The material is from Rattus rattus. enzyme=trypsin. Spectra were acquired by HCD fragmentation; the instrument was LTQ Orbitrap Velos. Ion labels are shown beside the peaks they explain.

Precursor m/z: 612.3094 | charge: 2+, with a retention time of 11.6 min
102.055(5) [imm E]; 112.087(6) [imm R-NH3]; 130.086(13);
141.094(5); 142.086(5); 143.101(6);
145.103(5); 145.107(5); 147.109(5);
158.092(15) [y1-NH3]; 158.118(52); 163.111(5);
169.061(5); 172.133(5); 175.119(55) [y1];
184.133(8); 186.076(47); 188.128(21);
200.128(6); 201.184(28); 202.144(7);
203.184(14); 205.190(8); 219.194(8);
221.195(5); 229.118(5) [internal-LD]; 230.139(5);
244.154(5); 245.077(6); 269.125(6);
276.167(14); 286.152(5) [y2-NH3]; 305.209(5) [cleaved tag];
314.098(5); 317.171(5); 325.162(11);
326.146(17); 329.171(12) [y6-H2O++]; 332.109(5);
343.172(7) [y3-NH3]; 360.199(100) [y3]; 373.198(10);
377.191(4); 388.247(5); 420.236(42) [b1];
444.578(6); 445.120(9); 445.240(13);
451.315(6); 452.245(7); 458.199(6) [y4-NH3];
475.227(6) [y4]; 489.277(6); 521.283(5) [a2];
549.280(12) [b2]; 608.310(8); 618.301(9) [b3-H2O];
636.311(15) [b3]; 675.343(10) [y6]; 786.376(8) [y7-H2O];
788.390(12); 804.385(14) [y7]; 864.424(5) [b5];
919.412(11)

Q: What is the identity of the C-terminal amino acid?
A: That is arginine (R).

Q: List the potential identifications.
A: (itraq8)-DESLDGQR (confidence 99%)

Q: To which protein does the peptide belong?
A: Thyroid hormone receptor interactor 4 (Trip4, A0ABK0LWZ7, Rattus norvegicus), residues 245 to 252.

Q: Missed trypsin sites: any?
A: No.